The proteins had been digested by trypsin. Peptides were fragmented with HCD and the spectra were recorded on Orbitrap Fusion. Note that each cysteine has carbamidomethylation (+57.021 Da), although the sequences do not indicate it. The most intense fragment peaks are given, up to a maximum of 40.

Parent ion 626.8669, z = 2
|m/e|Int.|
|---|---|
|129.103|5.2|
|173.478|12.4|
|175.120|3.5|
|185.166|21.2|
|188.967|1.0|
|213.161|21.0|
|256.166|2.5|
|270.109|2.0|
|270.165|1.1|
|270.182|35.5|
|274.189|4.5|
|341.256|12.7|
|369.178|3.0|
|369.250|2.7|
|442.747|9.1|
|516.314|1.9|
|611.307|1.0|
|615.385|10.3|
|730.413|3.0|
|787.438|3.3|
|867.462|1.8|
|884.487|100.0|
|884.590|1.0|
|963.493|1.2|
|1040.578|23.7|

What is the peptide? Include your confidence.
IVGVPGDVIEVR (firm)

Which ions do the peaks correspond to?
175.120 [y1] | 274.189 [y2] | 516.314 [y4] | 615.385 [y5] | 730.413 [y6] | 787.438 [y7] | 884.487 [y8] | 442.747 [y8²⁺] | 1040.578 [y10] | 213.161 [b2] | 270.182 [b3] | 369.250 [b4] | 867.462 [y8-NH3] | 185.166 [a2] | 341.256 [a4] | 256.166 [VGV internal] | 270.109 [PGD internal] | 369.178 [VPGD internal] | 611.307 [PGDVIE internal]

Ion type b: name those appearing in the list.
b2, b3 and b4.